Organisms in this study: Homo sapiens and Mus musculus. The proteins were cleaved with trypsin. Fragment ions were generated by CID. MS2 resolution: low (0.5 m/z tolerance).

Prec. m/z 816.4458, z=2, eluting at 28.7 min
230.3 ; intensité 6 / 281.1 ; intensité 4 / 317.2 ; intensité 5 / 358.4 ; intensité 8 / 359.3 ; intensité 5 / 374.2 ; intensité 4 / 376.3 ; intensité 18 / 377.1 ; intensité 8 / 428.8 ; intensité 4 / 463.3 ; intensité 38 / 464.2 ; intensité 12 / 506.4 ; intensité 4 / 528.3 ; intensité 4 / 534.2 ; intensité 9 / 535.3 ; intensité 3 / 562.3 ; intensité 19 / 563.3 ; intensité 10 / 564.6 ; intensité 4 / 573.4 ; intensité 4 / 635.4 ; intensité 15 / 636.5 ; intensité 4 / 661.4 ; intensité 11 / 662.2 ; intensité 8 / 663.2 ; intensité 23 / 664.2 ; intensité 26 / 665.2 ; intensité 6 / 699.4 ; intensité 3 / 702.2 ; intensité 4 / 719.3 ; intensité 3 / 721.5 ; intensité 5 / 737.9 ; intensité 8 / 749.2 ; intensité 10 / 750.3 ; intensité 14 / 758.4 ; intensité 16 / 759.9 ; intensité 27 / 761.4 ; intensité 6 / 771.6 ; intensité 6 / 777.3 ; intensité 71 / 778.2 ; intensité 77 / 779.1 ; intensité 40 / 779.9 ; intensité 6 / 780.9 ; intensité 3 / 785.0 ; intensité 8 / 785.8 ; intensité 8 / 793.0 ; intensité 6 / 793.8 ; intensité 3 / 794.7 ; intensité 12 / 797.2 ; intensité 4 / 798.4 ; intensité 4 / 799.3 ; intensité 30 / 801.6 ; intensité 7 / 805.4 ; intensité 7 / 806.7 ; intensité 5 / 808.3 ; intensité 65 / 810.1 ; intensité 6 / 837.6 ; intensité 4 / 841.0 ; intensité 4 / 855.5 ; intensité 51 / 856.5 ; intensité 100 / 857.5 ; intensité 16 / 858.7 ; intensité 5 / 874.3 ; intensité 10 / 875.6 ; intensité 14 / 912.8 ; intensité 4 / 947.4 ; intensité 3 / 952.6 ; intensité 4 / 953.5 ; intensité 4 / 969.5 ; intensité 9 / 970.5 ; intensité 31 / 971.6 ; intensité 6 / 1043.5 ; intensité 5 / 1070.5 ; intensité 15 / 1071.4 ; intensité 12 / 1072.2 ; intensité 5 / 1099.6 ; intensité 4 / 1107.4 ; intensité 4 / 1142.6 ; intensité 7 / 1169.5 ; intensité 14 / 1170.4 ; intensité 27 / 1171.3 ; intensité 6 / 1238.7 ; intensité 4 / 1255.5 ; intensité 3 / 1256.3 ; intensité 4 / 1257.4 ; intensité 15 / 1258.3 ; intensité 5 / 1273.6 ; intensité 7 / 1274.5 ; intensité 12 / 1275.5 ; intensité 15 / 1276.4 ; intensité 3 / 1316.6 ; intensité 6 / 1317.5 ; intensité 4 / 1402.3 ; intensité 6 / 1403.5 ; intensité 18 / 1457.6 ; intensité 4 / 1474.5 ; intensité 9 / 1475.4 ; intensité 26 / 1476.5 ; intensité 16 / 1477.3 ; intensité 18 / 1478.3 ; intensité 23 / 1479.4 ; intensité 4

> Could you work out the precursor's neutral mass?
(m/z − 1.00728) × 2 = 1630.877 Da.

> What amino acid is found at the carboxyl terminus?
Lysine [K].

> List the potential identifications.
[TMT6plex]-SGC[Carbamidomethyl]ENPPVVSK[TMT6plex] [0.99]

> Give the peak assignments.
y1 376.3
y2 463.3
y3 562.3
y4 661.4
y5 758.4
y6 855.5
y7 969.5
b1 317.2
b2 374.2
b3 534.2
b4 663.2
b5 777.3
b6 874.3
b8 1070.5
b9 1169.5
y6-H2O 837.6
y7-NH3 952.6
precursor-NH3++ 808.3
y2 isotope 464.2
b3 isotope 535.3
b8 isotope 1071.4

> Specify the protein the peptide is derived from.
TOX high mobility group box family member 4 (Tox4, Q8BU11, Mus musculus), residues 573 to 583.